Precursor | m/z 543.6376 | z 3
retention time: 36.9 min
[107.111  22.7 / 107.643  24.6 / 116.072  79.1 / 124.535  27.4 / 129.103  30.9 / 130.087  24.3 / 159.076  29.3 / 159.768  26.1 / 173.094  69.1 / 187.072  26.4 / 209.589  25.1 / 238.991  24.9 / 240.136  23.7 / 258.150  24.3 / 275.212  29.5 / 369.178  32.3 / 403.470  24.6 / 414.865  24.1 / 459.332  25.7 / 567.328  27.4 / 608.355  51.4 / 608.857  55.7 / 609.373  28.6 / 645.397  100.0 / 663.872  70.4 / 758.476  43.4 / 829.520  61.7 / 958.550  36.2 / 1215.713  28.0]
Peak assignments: 275.21 y2 | 459.33 y4 | 645.40 y6 | 758.48 y7 | 829.52 y8 | 958.55 y9 | 1215.71 y12 | 608.36 y12(2+) | 187.07 b2 | 129.10 y1-18 | 130.09 y1-17 | 663.87 y13-17(2+) | 159.08 a2 | 258.15 a3 | 608.86 y12(2+)+i
Suggested sequence: ADVQGSLEAIADALKK
Chance of being right: 99%
Competing matches: nothing close
Molecular formula: C70H121N19O25 | Theoretical neutral mass: 1627.8781 Da | Precursor mass error: +7.9 ppm | Backbone bonds with an ion: 8 of 15 | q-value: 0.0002 | Protein: Translation initiation factor IF-2 (infB, A0A4P6HNW6) | Residues: 774-789 | Order not fixed by the main ion series: A1-D2, V3-Q4, G5-L7, A11-D12, A13-L14

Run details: Experimental condition: material: cells; genotype: wild type; treatment: electron donor: ethanol; dose: 20 mM; medium: sulfate basal medium with cobalt and vitamin B12; time: mid-exponential phase. Cleaved with trypsin. Note that the data were acquired on Orbitrap Exploris 480 with HCD fragmentation.